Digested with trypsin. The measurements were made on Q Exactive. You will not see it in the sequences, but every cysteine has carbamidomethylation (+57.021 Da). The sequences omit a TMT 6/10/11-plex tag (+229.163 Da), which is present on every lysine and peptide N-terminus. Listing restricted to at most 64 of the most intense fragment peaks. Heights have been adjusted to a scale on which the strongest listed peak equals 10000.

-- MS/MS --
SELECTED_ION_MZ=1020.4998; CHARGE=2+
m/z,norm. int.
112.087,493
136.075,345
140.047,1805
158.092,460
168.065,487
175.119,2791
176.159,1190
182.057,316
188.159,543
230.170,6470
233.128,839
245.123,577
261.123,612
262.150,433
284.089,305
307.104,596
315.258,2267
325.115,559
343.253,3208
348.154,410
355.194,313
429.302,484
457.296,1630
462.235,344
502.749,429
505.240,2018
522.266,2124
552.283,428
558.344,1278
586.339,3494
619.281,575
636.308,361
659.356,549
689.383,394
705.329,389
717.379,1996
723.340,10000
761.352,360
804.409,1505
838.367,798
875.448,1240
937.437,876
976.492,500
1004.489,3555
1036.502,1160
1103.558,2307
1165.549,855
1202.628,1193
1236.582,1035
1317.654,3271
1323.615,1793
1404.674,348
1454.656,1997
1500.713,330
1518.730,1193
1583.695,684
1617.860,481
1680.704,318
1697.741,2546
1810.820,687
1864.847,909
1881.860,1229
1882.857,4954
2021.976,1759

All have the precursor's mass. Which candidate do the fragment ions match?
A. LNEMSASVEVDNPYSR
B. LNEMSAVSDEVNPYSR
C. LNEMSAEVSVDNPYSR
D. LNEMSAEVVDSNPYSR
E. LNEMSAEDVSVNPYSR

Candidate D. b and y ions that find a matching peak: 18 for A, 18 for B, 22 for C, 26 for D and 20 for E.

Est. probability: 0.99
Fragment annotation: 723.34 [y6], 230.17 [intact tag], 1004.49 [b7], 586.34 [b3], 1317.65 [b10], 343.25 [b1], 175.12 [y1], 1697.74 [y15], 1103.56 [b8], 315.26 [a1], 522.27 [y4], 505.24 [y4-NH3], 1454.66 [y13], 717.38 [b4], 1323.62 [y12], 457.30 [b2], 804.41 [b5], 558.34 [a3], 875.45 [b6], 1202.63 [b9], 1518.73 [b12], 1036.50 [y9], 1236.58 [y11], 937.44 [y8], 1165.55 [y10], 233.13 [int(PY-CO)], 838.37 [y7], 1583.70 [y14], 261.12 [int(PY)], 245.12 [y2-NH3], 619.28 [y5-NH3], 976.49 [a7], 112.09 [R-NH3 immonium], 429.30 [a2], 158.09 [y1-NH3], 262.15 [y2], 348.15 [int(PYS)], 689.38 [a4], 705.33 [y6-H2O], 636.31 [y5], 1404.67 [b11], 136.08 [Y immonium], 1500.71 [b12-H2O], 1680.70 [y15-NH3]